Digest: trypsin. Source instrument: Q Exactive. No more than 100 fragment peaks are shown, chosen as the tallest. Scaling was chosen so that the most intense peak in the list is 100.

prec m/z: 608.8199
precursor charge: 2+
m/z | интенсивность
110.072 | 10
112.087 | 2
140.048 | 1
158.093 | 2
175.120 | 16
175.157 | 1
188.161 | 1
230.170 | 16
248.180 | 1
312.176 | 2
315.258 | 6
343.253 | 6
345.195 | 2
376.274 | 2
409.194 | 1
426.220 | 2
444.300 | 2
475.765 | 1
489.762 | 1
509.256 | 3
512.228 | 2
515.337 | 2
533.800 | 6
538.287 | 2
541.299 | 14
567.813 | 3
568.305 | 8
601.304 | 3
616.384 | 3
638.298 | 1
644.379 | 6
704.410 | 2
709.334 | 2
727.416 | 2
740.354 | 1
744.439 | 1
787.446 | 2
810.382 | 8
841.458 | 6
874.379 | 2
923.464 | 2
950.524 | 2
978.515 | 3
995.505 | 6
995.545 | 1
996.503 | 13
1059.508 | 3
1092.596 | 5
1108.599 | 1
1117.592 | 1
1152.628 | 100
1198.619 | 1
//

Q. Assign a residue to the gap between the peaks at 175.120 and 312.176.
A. Between the peaks lies a gap of 137.056, matching histidine (H), for which the residue mass is 137.059.

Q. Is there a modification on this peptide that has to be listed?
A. Yes. Modification(s): a TMT 6/10/11-plex tag on the N-terminus and oxidation on M5.

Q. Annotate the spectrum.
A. whole tag = 230.170, y1+ = 175.120, imm H = 110.072, y7-CH4SO+ = 810.382, a1+ = 315.258, b4+ = 644.379, b1+ = 343.253, b6-CH4SO+ = 841.458, a4+ = 616.384, y4-CH4SO+ = 509.256, b7-CH4SO+ = 978.515, y2+ = 312.176, b2+ = 444.300, b3+ = 515.337, b5-CH4SO+ = 727.416, y6-CH4SO+ = 709.334, y7+ = 874.379, imm R-NH3 = 112.087, y1-NH3+ = 158.093, y3+ = 426.220, y5-CH4SO+ = 638.298, y3-NH3+ = 409.194

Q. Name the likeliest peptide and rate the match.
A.
1. (tmt)-ITAEM(ox)NHR 99%

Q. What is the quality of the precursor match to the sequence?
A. The computed m/z is 608.8189; the error is therefore +1.6 ppm.

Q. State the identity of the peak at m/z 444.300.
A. The ion b2+ gives the peak at m/z 444.300; it corresponds to the first 2 residues (IT), charge 1+.

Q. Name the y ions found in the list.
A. y1, y2, y3 and y7.

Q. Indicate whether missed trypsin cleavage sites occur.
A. None present.